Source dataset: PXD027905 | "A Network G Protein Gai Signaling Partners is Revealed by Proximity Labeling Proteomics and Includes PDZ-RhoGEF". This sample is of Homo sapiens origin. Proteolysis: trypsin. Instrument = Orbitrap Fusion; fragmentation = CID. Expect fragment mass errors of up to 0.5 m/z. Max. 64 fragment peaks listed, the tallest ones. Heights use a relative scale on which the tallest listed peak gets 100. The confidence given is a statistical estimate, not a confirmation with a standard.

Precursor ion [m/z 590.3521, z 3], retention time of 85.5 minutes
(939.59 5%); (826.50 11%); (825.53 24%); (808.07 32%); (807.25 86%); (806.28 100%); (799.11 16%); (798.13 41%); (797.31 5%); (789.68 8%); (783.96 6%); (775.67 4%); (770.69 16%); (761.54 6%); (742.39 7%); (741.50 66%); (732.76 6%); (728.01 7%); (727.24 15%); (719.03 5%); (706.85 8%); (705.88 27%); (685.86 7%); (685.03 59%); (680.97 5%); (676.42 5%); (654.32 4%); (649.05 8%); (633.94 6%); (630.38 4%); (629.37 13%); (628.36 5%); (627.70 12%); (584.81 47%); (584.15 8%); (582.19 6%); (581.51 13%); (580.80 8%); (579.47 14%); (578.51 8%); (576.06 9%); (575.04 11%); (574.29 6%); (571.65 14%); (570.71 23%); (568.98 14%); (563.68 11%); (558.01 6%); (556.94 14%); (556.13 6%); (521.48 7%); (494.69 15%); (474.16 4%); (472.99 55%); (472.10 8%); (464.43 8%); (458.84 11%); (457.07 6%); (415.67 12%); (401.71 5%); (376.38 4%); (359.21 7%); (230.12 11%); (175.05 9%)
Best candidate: [TMT6plex]-ENK[TMT6plex]NPVNNLIR (0.99)
PTMs: a TMT 6/10/11-plex tag on the N-terminus and a TMT 6/10/11-plex tag on K3
Calculated monoisotopic mass: 1768.0361 Da
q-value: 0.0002
Protein match: Nectin-3 (NECTIN3, Q9NQS3)
Taxon: Homo sapiens
Observed mass: 1768.034 Da
Marked peaks: y1 (175.05) | b1 (359.21) | b3^2+ (415.67) | b4^2+ (472.99) | b5^2+ (521.48) | b6^2+ (570.71) | b7^2+ (627.70) | y5 (629.37) | y5 isotope (630.38) | y9^2+ (649.05) | b8^2+ (685.03) | y10^2+ (705.88) | b9^2+ (741.50) | b10^2+ (798.13) | y7 (825.53) | y7 isotope (826.50) | y8 (939.59)